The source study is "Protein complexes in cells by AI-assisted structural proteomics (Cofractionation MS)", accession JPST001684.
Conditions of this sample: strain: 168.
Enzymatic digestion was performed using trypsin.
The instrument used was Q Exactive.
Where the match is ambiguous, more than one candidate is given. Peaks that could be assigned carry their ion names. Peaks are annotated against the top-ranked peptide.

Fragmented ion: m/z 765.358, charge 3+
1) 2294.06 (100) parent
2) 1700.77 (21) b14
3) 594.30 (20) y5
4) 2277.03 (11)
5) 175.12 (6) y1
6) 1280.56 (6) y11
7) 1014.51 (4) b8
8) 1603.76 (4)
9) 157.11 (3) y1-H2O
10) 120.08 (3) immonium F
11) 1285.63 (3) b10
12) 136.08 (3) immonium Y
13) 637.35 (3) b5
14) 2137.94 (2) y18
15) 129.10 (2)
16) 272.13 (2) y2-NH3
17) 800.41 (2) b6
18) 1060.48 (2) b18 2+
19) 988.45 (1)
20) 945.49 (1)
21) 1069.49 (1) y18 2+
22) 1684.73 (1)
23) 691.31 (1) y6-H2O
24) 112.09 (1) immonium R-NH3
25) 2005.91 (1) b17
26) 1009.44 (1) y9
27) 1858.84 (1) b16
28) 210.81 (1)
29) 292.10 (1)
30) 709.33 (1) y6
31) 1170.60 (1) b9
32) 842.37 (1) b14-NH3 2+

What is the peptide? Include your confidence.
RYGFIYVDRDNEGN[Deamidated]GTFNR
Certainty: 98%
Also possible: none in contention

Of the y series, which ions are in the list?
y1, y5, y6, y9, y11 and y18.

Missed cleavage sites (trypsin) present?
Yes, 2; the enzyme did not cut after R1 and R9.